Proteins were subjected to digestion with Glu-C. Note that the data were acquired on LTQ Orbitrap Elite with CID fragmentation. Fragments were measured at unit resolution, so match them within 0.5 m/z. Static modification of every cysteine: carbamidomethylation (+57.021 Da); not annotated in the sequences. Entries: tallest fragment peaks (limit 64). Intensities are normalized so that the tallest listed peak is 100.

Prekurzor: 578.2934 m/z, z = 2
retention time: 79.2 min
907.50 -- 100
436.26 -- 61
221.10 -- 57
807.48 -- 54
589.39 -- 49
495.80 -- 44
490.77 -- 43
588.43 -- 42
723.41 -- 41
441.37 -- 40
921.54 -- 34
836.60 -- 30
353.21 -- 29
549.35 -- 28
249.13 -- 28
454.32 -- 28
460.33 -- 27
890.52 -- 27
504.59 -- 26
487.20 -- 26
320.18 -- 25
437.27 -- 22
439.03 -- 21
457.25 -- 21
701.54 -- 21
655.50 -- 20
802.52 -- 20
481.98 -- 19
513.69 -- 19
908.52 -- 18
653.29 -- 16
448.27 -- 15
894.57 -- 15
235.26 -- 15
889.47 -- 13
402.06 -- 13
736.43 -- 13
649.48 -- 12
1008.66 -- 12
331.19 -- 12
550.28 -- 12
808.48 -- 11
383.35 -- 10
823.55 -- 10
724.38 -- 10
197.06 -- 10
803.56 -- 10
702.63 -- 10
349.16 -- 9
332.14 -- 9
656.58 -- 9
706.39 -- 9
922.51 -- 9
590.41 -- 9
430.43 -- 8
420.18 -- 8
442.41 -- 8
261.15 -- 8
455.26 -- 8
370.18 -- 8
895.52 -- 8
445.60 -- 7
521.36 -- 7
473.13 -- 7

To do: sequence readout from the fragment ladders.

The uncharged mass of the precursor at m/z 578.2934 (2+) is 1154.572 Da.

y series | from C-terminus | start H2O + H+ (19.018):
y2 235.26: +216.24 = a gap (could be D + T, or E + S, in either order)
y3 349.16: +113.90 = N
y4 420.18: +71.02 = A
y6 723.41: +303.23 = a gap (could be F + R, or M(+15.99) + R, in either order)
y7 836.60: +113.19 = L/I
y8 907.50: +70.90 = A
How far from the last y ion to MH+? 248.08 = a gap (could be F + T, or M(+15.99) + T, in either order)

b ions read from the N-terminal end; the starting point is a proton (1.007):
b2 249.13: +248.12 = a gap (could be F + T, or M(+15.99) + T, in either order)
b3 320.18: +71.05 = A
b5 589.39: +269.21 = a gap (could be L/I + R, in either order)
b6 736.43: +147.04 = F
b7 807.48: +71.05 = A
b8 921.54: +114.06 = N
b9 1008.66: +87.12 = S
Last b -> MH+ - H2O (whole peptide): 128.91 = E

Across the two ladders, b 589.39 to the complement of y 723.41: 156.21 = R

These steps get as far as <248.12>ALRFANSE, leaving the gaps open. Read L as L or I.

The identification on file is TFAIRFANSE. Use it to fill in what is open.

The gap of 248.12 is TF, calculated 248.116.
The peptide's calculated mass is 1154.572 Da.

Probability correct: 99%
Fragment matches: 235.26 [y2+]; 349.16 [y3+]; 420.18 [y4+]; 723.41 [y6+]; 836.60 [y7+]; 907.50 [y8+]; 454.32 [y8++]; 249.13 [b2+]; 320.18 [b3+]; 589.39 [b5+]; 736.43 [b6+]; 807.48 [b7+]; 921.54 [b8+]; 1008.66 [b9+]; 331.19 [y3-H2O+]; 706.39 [y6-NH3+]; 889.47 [y8-H2O+]; 890.52 [y8-NH3+]; 221.10 [a2+]; 590.41 [b5+ 13C]; 724.38 [y6+ 13C]; 808.48 [b7+ 13C]; 908.52 [y8+ 13C]; 922.51 [b8+ 13C]